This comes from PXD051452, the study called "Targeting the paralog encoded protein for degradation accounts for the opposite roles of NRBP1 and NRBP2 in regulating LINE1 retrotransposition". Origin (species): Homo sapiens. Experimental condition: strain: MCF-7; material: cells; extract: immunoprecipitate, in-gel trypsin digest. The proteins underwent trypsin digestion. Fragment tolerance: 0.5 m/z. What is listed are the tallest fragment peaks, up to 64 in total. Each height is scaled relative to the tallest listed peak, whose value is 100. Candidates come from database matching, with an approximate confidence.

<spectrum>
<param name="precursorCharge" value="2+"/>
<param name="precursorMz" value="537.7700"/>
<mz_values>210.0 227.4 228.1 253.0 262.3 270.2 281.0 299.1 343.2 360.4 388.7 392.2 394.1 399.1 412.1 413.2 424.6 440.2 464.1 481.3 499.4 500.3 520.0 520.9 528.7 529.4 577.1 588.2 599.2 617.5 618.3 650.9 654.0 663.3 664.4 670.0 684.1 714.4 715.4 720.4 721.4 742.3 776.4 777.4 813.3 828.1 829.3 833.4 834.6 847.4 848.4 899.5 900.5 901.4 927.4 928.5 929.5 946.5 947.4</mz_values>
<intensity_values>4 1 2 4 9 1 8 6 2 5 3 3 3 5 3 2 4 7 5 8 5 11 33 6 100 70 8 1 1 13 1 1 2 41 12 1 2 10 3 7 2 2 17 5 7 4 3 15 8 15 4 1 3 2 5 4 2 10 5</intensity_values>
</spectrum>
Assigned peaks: 262.3 y2 | 281.0 b3-H2O | 299.1 b3 | 388.7 y6++ | 399.1 y3 | 412.1 b4 | 481.3 y8++ | 500.3 y4 | 528.7 precursor-H2O++ | 663.3 y5 | 664.4 y5 isotope | 776.4 y6 | 777.4 y6 isotope | 813.3 b7 | 847.4 y7 | 848.4 y7 isotope | 900.5 b8 | 901.4 b8 isotope
Assignment: [Acetyl]-ANALYTHSR
Confidence: moderate
Observed mass: 1073.525 Da